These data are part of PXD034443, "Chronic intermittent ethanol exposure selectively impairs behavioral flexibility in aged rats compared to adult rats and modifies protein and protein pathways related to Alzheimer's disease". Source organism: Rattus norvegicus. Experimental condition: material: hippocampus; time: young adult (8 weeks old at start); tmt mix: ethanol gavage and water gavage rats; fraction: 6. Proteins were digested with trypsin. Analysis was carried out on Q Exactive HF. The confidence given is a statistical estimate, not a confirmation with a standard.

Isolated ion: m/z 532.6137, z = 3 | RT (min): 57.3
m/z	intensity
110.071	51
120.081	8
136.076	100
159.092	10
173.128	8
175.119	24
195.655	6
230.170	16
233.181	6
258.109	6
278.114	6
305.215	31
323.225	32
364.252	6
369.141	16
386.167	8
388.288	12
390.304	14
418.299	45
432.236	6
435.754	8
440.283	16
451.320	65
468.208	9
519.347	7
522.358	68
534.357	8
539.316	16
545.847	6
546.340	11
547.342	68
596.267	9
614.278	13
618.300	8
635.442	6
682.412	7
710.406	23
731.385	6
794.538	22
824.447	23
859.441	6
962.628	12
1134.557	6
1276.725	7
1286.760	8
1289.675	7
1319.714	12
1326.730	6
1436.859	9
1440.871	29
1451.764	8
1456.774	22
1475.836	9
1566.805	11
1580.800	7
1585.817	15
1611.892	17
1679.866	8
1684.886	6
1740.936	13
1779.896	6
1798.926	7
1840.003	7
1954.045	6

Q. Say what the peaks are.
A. 451.320 is y1, 522.358 is y2, 635.442 is y3, 258.109 is b2, 386.167 is b3, 614.278 is b5, 369.141 is b3-NH3, 468.208 is b4-NH3, 596.267 is b5-H2O, 305.215 is intact tag

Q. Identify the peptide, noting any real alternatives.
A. {"QEQVEMESLAK(tmtpro)": "confident"}

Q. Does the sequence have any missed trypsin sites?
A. Missed sites: 0.